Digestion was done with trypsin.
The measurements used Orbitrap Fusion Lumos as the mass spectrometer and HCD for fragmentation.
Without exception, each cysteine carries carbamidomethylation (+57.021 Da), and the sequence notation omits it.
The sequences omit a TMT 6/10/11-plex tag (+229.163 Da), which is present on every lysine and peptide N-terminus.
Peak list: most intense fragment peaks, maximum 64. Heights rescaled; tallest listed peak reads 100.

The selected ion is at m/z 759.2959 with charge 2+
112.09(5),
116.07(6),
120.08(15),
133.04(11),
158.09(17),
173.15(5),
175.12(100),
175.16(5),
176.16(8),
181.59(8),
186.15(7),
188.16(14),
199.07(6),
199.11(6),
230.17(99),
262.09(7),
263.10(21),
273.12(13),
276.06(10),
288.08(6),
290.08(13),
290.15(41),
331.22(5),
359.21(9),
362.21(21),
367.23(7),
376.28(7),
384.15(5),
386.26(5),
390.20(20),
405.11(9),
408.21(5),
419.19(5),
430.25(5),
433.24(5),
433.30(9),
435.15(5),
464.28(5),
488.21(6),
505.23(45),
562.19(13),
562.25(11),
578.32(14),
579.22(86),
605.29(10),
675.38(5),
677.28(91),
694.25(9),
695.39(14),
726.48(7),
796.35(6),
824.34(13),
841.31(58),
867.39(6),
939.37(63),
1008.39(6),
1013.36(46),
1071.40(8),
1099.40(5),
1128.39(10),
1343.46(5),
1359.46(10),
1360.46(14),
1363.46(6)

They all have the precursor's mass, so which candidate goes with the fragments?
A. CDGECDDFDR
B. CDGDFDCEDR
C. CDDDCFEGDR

It is B, CDGDFDCEDR.

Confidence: 99%
Peaks accounted for: y1 = 175.12 | whole tag = 230.17 | b4 = 677.28 | y4 = 579.22 | b6 = 939.37 | y6 = 841.31 | y8 = 1013.36 | b2 = 505.23 | y2 = 290.15 | a1 = 362.21 | b1 = 390.20 | y1-NH3 = 158.09 | imm F = 120.08 | b5 = 824.34 | int(CE) = 290.08 | y4-NH3 = 562.19 | y2-NH3 = 273.12 | imm C(cam) = 133.04 | b3 = 562.25 | y9 = 1128.39 | int(DC) = 276.06 | y5 = 694.25 | int(DCE) = 405.11 | a7 = 1071.40 | int(CE-CO) = 262.09 | int(DGD) = 288.08 | a5 = 796.35 | int(DGDF) = 435.15 | y3 = 419.19 | imm R-NH3 = 112.09 | b7 = 1099.40